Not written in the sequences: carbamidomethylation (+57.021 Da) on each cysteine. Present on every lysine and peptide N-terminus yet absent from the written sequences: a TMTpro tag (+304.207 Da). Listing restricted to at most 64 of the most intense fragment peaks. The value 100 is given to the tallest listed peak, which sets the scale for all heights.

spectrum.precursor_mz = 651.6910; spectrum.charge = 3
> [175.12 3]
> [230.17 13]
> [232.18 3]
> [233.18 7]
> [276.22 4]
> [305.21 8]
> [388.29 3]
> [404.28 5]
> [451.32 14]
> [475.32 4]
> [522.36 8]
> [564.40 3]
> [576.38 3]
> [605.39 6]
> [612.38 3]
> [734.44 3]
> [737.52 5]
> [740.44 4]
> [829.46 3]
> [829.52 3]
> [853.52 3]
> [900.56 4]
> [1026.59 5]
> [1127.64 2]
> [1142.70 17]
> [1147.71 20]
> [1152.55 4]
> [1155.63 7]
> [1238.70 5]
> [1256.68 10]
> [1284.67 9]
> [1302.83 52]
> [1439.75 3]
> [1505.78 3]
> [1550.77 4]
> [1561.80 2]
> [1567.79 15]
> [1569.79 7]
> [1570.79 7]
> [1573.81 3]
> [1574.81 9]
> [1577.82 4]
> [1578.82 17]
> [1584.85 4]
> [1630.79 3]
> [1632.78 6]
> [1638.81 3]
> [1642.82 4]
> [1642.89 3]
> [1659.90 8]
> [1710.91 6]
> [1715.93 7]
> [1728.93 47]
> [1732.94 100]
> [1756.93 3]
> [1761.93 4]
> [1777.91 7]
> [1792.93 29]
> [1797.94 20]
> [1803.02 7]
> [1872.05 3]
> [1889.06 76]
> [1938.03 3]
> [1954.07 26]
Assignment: KCEEEM(ox)AK 0.90
PTMs: oxidation on M6
Formula: C64[13C]21H144N14[15N]6O26S2
Calculated monoisotopic mass: 1952.0529 Da
Share of listed intensity explained: 12%
From protein: Kinesin-like protein (KIF5B, A0A9F2R9D9)
Protein positions: 420-427
Organism: Python bivittatus
Order not fixed by the main ion series: C2-E3
Identified fragments: whole tag (305.21), y1 (451.32), y2 (522.36), y3-64 (605.39), y4-64 (734.44), b1 (737.52), b3 (1026.59), a4 (1127.64), y7-64 (1152.55), b4 (1155.63), a5 (1256.68), b5 (1284.67)

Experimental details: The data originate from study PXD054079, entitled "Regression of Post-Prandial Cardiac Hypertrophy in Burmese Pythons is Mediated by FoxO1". Origin (species): Python bivittatus. The sample: material: heart ventricle tissue; mixed: pooled feeding timepoints (TMT multiplex). The proteins were cleaved with trypsin. These spectra were measured on Q Exactive HF-X. Note that fragments of known charge are reported as if singly charged.